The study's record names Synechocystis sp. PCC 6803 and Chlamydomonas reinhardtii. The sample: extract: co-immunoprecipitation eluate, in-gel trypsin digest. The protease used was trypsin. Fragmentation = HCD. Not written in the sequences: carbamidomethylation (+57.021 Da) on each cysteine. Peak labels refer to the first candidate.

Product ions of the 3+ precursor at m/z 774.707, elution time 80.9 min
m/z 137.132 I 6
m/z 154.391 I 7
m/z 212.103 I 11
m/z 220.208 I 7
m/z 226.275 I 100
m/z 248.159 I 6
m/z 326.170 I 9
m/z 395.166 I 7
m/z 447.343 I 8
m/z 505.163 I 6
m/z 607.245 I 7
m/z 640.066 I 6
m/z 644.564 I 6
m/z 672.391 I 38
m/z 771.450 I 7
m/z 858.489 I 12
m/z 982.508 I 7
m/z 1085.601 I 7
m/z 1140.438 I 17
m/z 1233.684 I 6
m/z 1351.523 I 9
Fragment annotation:
y2: 248.159
internal-VPE: 326.170
internal-EHQ: 395.166
y6: 672.391
y7: 771.450
y8: 858.489
y10: 1085.601
b10: 1140.438
b12: 1351.523
Candidate: [Acetyl]-SDDGSIEHQEPNLSVPEVVTK, high, 90%
Modifications: acetylation on the N-terminus; Monoisotopic mass: 2321.1023 Da; Explained intensity: 39%; Cleavages seen: 7 of 20; Source protein: Peptidase M24 domain-containing protein (CHLRE_13g604650v5, A8JAW4); Location: 2-22; Residues whose order the peaks leave open: S1-E10, P16-V19, T20-K21